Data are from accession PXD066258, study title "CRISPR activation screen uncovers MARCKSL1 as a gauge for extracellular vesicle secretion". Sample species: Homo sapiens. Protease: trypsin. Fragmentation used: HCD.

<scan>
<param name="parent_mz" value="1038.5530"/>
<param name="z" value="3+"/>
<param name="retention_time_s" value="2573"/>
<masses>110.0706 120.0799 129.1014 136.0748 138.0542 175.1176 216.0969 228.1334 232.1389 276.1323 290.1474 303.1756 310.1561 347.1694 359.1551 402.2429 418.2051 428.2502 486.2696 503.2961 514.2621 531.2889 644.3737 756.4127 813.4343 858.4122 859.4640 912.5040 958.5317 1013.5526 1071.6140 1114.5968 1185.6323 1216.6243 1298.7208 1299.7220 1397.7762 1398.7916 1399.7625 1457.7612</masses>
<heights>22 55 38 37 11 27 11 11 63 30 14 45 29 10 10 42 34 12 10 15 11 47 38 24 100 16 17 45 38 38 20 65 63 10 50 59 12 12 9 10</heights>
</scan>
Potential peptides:
#1 AAFQIISQVISEATEQVLATTVGK[Biotin]VAGR	90%
Formula: C137H229N37O43S
Monoisotopic mass: 3112.6591 Da
Precursor mass error: -7.0 ppm
Share of listed intensity explained: 84%
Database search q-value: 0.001
Protein's organism: Homo sapiens
Neutral mass: 3112.637 Da
Residues the ladder does not order: A1-F3, S7-Q8, S11-Q16
Fragment matches:
m/z 120.0799: F immonium
m/z 175.1176: y1
m/z 216.0969: int SQ
m/z 228.1334: int QV
m/z 232.1389: y2
m/z 276.1323: int FQ
m/z 290.1474: b3
m/z 303.1756: y3
m/z 347.1694: int AFQ
m/z 359.1551: int TEQ
m/z 402.2429: y4
m/z 418.2051: b4
m/z 428.2502: int ISQV
m/z 503.2961: a5
m/z 514.2621: b5-NH3
m/z 531.2889: b5
m/z 644.3737: b6
m/z 756.4127: y5
m/z 813.4343: y6
m/z 859.4640: b8
m/z 912.5040: y7
m/z 958.5317: b9
m/z 1013.5526: y8
m/z 1071.6140: b10
m/z 1114.5968: y9
m/z 1185.6323: y10
m/z 1298.7208: y11
m/z 1299.7220: y11 13C
m/z 1397.7762: y12
m/z 1398.7916: y12 13C